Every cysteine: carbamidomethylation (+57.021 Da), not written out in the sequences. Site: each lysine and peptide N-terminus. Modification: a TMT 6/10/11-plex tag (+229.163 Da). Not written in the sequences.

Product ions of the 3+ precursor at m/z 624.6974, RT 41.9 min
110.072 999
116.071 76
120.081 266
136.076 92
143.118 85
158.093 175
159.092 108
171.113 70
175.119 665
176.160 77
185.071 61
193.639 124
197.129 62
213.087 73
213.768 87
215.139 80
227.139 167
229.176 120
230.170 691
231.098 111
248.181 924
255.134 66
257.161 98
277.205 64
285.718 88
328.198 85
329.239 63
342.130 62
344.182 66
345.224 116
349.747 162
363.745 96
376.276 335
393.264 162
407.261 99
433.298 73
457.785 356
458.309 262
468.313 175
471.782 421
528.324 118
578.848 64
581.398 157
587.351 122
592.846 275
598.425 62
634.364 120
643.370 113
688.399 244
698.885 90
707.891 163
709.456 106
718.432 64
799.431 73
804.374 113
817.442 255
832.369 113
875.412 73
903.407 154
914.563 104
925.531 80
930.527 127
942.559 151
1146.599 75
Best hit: RVIQSEIETEIAVR 99%
Elemental formula: C78[13C]4H143N22[15N]O26; Precursor error: +1.3 ppm; Share of listed intensity explained: 53%; Order not fixed by the main ion series: V2-I3, A12-V13
Peak assignments: whole tag at 230.170; y1 at 175.119; b6(2+) at 471.782; b8(2+) at 592.846; y4 at 458.309; y7 at 817.442; y6 at 688.399; b2-NH3 at 468.313; y1-NH3 at 158.093; b10(2+) at 707.891; b3-NH3 at 581.398; b6 at 942.559; y8 at 930.527; b1(2+) at 193.639; y5 at 587.351; b9-H2O(2+) at 634.364; b7(2+) at 528.324; y3 at 345.224; b9(2+) at 643.370; int ET at 231.098; b4-NH3 at 709.456; a6 at 914.563; b5(2+) at 407.261; y2-NH3 at 257.161; b4(2+) at 363.745; b10-H2O(2+) at 698.885; y3-NH3 at 328.198; int AV-CO at 143.118; b6-NH3 at 925.531; y10 at 1146.599; y7-H2O at 799.431; int ET-H2O at 213.087; int AV at 171.113; int IET at 344.182; b3 at 598.425

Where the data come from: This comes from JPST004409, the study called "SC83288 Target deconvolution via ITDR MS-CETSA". Species sampled: Plasmodium falciparum. Experimental condition: run type: fraction series; material: live cells; treatment: SC83288 dose series and vehicle (DMSO); thermal challenge temperature: 37 °C; TMT channels: 10-point SC83288 concentration range and DMSO; fraction: 8. Proteins were digested with trypsin. MS/MS on Q Exactive, fragmentation by HCD.